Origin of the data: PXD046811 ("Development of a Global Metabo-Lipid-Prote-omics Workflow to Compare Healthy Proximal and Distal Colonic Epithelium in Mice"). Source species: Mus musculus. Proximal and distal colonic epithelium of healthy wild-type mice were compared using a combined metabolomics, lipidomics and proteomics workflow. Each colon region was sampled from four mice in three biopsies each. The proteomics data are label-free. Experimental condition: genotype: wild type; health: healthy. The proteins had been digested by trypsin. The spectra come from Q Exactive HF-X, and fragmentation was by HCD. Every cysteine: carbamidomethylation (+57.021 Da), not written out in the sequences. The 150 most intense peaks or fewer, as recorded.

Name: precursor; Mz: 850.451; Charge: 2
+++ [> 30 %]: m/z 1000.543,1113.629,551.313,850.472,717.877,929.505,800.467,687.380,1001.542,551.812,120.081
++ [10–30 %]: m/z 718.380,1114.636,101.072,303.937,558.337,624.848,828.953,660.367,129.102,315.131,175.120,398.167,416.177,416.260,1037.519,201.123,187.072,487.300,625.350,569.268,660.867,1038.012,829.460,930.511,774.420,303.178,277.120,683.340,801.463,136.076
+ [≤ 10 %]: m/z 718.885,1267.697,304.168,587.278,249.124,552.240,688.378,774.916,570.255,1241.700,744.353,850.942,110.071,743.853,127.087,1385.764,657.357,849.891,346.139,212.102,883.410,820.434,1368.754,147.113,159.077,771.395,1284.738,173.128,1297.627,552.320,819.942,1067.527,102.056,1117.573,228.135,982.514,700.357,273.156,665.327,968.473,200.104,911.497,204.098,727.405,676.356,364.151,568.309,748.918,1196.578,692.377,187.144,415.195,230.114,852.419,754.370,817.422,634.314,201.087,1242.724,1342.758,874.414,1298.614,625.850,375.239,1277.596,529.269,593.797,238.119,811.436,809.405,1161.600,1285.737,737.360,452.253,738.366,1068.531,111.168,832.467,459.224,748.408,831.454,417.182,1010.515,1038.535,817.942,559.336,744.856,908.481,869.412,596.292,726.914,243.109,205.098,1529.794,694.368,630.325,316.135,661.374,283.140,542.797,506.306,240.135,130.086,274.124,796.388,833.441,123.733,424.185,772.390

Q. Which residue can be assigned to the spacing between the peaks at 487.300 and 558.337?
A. Gap: 71.037 | Match: alanine (A) | Residue mass: 71.037

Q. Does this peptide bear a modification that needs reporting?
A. Yes, the peptide is modified: carbamylation on K5.

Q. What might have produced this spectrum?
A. DAQTK[Carbamyl]LAELEAALQR
Confidence in the match: 90%
Other contenders: none

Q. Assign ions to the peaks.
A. y1 at 175.120, y2 at 303.178, y3 at 416.260, y4 at 487.300, y5 at 558.337, y6 at 687.380, y7 at 800.467, y8 at 929.505, y9 at 1000.543, y10 at 1113.629, y11 at 1284.738, y12 at 1385.764, b2 at 187.072, b3 at 315.131, b4 at 416.177, b5 at 587.278, b6 at 700.357, b7 at 771.395, y8-H2O at 911.497, y11-NH3 at 1267.697, y12-NH3 at 1368.754, y13-H2O++ at 748.408, y13-NH3++ at 748.918, b4-H2O at 398.167, b5-H2O at 569.268, b5-NH3 at 570.255, b6-NH3 at 683.340, b7-NH3 at 754.370, b8-NH3 at 883.410, b11-NH3 at 1196.578, b12-NH3++ at 634.314, a2 at 159.077, AQ internal at 200.104, AE internal at 201.087, QT-H2O internal at 212.102, QT internal at 230.114, TK[Carbamyl] internal at 273.156, imm Q at 101.072, imm E at 102.056, b3 M+1 at 316.135, b4 M+1 at 417.182, y5 M+1 at 559.336, y6 M+1 at 688.378, y7 M+1 at 801.463, y8 M+1 at 930.511, y9 M+1 at 1001.542, y10 M+1 at 1114.636, y11 M+1 at 1285.737

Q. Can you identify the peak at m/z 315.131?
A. Ion: b3. m/z: 315.131. Corresponds to the first 3 residues (DAQ), charge 1+.

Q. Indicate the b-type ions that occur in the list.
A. b2, b3, b4, b5, b6 and b7.

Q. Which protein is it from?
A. Keratin, type II cytoskeletal 8 (Krt8, P11679), residues 354 to 368.

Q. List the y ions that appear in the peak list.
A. y1, y2, y3, y4, y5, y6, y7, y8, y9, y10, y11 and y12.